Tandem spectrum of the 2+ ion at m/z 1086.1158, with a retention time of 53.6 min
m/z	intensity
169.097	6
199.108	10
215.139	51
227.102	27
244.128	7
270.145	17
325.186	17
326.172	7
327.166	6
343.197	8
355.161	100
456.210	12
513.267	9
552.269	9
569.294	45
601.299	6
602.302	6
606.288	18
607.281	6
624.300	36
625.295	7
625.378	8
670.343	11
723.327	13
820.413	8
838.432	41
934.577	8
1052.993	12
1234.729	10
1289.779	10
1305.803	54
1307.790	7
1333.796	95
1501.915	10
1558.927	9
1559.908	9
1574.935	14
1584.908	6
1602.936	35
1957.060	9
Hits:
* GVAGALRPLVQATVPATPEQPV [very likely]
Mods: none
Formula: C97H163N27O29
Precursor error: +2.8 ppm
Intensity explained: 80%
Cleavages seen: 8 of 21
Cleavage: one end was not made by the enzyme
Ion assignments:
mz,ion
169.097,internal PA
199.108,internal TP
215.139,y2+
227.102,internal PE
270.145,internal PAT
325.186,y3-H2O+
326.172,y3-NH3+
343.197,y3+
355.161,internal PEQ
456.210,internal TPEQ
552.269,y5-NH3+
569.294,y5+
624.300,internal PATPEQ
625.378,b7+
670.343,y6+
838.432,y8+
934.577,b10+
1234.729,b13+
1305.803,a14+
1333.796,b14+
1574.935,a17+
1602.936,b17+

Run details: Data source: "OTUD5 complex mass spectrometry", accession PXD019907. The sample is from Homo sapiens. Affinity purification of Flag-tagged OTUD5 from nuclear extracts of a stable Hep3B cell line to identify interacting proteins, in particular E3 ubiquitin ligases. Sample details: strain: Hep3B; material: nuclear extract; genotype: stable Flag-OTUD5 overexpression; treatment: bait: Flag-OTUD5; medium: DMEM with 10% FBS; extract: anti-Flag M2 immunoprecipitation. Proteins were proteolysed with trypsin. MS instrument: Q Exactive HF | fragmentation: HCD.